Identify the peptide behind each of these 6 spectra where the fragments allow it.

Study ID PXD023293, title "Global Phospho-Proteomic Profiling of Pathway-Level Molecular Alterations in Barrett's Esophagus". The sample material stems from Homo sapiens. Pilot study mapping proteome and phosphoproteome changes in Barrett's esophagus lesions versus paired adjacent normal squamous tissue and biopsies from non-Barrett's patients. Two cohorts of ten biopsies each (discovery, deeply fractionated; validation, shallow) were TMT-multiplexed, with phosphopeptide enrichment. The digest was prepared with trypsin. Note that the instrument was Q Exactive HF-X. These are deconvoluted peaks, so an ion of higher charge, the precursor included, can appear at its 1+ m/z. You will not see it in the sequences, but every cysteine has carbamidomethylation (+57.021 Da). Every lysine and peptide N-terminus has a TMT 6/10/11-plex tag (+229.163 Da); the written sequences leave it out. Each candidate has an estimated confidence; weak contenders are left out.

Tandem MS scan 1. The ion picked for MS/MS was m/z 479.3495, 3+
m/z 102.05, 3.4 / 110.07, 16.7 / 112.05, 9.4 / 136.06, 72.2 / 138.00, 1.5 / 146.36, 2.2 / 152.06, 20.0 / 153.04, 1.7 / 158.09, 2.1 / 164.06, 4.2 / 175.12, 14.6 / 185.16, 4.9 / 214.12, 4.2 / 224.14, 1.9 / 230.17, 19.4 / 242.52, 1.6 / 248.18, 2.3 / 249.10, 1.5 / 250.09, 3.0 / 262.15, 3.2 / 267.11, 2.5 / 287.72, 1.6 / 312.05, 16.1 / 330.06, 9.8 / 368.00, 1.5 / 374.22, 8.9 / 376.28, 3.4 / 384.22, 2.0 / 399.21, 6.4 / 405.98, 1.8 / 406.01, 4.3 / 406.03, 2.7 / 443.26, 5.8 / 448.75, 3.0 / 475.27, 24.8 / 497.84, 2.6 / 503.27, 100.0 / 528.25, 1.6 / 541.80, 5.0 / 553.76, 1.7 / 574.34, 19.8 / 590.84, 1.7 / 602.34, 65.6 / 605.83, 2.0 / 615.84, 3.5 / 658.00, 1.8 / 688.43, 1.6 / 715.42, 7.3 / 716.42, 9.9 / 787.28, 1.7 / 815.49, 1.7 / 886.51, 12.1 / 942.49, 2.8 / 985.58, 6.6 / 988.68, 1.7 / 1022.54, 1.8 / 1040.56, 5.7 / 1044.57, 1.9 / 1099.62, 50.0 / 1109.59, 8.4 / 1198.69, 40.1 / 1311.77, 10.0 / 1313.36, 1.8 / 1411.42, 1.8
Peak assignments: none made
Possible sequences: not identified
Neutral mass: 1435.027 Da

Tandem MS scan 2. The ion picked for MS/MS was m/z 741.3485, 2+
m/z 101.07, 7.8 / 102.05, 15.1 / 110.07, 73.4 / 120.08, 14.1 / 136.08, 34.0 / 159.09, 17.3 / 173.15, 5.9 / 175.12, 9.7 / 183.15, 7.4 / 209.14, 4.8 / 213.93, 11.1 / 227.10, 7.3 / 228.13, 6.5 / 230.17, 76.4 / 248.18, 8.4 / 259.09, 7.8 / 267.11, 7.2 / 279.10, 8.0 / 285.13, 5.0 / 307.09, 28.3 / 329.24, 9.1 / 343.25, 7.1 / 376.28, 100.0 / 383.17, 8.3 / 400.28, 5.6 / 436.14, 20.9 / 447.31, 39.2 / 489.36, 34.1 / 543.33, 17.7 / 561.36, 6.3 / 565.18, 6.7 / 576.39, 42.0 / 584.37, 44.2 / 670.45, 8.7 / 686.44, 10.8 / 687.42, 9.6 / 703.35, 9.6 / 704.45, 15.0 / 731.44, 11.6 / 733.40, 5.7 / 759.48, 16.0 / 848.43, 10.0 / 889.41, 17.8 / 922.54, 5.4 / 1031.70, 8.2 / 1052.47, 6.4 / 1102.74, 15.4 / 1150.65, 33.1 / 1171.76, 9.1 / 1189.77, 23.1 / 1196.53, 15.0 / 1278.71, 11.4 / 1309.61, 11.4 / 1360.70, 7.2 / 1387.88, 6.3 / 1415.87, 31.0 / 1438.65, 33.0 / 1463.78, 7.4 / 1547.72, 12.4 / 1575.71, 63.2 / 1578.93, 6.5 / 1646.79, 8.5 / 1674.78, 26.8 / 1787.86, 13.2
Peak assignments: none made
Possible sequences: not identified
Neutral mass: 1480.682 Da

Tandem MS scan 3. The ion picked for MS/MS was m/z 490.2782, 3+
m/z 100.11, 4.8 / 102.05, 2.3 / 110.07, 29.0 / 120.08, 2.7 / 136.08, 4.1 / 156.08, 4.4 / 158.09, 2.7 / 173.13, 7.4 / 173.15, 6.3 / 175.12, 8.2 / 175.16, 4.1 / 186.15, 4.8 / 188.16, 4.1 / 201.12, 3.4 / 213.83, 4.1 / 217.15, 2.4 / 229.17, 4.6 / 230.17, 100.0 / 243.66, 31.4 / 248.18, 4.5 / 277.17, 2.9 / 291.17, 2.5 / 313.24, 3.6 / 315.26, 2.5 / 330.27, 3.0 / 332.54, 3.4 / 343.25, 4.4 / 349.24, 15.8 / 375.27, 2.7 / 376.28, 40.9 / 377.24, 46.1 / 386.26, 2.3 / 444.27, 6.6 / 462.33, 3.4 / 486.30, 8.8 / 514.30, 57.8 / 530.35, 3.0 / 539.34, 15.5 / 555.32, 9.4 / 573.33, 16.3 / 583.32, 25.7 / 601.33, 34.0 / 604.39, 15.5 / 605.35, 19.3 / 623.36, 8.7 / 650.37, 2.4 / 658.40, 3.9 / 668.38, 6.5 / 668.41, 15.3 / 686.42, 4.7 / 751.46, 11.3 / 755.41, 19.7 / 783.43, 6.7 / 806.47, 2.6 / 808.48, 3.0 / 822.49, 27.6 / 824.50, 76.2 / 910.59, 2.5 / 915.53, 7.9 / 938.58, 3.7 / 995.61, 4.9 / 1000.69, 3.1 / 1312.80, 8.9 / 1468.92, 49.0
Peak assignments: 376.28 -> y1 +K, 755.41 -> y4 +YTD, 377.24 -> b1 +F, 514.30 -> b2 +H, 349.24 -> a1, 486.30 -> a2, 110.07 -> immonium H, 120.08 -> immonium F, 136.08 -> immonium Y, 230.17 -> whole tag
Possible sequences:
* FHLSYTDK, probability 0.35
* FHSLYTDK, probability 0.10
Neutral mass: 1467.813 Da

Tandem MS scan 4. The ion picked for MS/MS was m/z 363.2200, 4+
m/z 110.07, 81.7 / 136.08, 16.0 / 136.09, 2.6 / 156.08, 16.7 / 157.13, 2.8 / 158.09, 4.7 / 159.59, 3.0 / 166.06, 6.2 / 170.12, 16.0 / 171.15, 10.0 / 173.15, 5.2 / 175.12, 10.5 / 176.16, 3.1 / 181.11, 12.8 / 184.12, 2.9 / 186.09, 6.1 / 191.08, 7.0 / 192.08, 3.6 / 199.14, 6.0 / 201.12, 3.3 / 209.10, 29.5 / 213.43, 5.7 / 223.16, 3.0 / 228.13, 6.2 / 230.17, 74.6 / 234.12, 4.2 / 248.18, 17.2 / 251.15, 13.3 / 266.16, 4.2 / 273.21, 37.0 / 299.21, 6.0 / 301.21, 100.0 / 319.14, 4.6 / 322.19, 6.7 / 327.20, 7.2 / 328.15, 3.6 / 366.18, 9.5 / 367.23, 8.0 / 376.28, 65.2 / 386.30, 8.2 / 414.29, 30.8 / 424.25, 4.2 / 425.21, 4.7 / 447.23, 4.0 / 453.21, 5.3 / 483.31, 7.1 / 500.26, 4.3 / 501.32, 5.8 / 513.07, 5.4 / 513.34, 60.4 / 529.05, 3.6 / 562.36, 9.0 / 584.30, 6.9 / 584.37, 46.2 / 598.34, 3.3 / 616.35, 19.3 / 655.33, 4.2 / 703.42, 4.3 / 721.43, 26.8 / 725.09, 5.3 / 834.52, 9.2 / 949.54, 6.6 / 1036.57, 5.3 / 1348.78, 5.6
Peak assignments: none made
Possible sequences: no confident match
Neutral mass: 1448.851 Da

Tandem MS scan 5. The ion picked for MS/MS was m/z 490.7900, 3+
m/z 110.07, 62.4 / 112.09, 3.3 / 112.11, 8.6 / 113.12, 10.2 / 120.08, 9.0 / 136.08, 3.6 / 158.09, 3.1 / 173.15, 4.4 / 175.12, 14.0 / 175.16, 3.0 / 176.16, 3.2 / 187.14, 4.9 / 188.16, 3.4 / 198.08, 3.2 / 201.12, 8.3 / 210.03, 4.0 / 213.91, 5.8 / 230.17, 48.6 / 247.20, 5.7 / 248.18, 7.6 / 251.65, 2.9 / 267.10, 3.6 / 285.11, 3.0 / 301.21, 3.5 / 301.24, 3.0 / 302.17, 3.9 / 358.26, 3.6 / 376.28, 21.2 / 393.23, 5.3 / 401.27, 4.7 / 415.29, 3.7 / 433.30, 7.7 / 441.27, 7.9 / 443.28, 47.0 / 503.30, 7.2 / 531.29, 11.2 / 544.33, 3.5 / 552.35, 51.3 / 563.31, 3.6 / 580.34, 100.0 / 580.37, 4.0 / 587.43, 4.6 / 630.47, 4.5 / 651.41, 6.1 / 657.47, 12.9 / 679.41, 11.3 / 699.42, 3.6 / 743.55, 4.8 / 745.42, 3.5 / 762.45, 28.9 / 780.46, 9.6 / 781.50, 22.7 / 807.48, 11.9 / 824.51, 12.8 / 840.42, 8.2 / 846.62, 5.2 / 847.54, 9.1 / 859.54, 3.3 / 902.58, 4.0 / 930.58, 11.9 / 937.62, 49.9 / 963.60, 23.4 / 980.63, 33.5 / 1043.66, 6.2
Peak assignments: none made
Possible sequences: unknown
Neutral mass: 1469.348 Da

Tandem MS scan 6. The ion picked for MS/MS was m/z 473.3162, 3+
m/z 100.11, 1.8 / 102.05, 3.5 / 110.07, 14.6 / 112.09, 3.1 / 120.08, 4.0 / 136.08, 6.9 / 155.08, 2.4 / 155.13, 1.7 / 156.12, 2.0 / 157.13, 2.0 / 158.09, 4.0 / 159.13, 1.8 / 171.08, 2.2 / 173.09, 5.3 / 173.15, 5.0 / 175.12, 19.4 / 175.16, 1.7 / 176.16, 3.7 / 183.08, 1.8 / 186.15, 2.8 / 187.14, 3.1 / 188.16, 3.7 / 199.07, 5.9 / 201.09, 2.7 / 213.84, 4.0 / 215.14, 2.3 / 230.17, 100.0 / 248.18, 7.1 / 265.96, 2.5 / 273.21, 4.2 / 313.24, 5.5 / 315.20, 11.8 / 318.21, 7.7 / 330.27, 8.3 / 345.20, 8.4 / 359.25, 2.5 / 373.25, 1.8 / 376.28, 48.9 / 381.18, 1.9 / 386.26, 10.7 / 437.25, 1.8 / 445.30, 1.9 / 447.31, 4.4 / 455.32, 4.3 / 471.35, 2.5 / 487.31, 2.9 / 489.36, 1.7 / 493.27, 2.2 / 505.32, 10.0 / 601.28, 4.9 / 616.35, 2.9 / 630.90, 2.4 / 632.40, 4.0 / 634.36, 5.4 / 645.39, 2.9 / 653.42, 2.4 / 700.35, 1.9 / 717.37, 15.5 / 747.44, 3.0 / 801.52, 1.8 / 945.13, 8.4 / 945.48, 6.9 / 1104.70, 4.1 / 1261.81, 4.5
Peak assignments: none made
Possible sequences: no confident match
Neutral mass: 1416.927 Da